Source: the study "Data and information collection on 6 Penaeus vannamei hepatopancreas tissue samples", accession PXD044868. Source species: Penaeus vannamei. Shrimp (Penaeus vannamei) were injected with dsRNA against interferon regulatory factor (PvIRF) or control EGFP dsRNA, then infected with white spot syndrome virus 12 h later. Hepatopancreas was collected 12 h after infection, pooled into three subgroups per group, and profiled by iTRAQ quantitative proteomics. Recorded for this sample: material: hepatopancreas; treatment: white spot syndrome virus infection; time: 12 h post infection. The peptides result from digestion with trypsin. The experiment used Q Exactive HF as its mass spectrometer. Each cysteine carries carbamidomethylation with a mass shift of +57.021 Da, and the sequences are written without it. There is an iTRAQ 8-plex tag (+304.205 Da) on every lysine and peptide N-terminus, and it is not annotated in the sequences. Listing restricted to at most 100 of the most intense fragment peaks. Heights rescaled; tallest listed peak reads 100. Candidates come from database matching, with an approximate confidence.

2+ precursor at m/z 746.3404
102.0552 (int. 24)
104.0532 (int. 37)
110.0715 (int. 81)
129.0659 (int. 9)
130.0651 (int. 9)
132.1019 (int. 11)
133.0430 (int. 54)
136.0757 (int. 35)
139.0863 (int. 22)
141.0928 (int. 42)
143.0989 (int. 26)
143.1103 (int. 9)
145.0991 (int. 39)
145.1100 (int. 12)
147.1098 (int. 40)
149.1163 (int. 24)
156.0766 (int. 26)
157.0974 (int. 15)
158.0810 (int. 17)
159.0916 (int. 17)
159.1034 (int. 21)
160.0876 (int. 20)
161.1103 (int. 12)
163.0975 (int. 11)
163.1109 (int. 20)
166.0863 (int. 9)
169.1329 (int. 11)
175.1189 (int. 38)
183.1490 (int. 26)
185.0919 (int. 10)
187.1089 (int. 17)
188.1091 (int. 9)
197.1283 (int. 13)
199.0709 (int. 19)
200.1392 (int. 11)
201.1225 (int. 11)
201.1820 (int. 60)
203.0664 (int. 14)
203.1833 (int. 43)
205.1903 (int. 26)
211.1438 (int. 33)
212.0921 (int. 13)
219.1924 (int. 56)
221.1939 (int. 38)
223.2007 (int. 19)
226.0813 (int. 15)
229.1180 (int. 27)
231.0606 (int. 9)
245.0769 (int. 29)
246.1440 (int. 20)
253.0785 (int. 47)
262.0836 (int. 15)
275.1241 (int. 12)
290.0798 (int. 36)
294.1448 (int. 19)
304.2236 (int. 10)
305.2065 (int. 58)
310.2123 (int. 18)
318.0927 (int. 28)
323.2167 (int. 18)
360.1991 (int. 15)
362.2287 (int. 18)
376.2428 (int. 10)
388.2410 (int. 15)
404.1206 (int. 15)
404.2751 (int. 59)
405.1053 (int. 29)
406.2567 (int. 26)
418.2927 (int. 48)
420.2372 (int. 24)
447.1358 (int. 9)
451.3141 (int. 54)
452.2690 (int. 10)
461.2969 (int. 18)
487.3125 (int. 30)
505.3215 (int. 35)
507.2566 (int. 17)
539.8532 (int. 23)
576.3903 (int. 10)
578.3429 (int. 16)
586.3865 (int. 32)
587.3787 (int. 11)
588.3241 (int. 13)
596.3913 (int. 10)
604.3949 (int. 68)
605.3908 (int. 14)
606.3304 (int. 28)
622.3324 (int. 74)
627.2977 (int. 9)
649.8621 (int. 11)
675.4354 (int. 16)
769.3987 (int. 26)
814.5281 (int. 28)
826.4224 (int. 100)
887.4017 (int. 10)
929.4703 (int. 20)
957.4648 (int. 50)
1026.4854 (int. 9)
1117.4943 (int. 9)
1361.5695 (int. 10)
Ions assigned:
Imm-E: 102.0552
Imm-M: 104.0532
y1: 132.1019
Imm-C(cam): 133.0430
y2-17: 229.1180
y2: 246.1440
b1: 406.2567
b3: 622.3324
b4: 769.3987
b5: 826.4224
a6: 929.4703
b6: 957.4648
b7: 1117.4943
Hits:
1. TTDFGMCENL (confidence 0.99)
Modifications: only the fixed ones | Calculated monoisotopic mass: 1490.6688 Da | Error: -1.7 ppm | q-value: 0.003 | Cleavage: one end was not made by the enzyme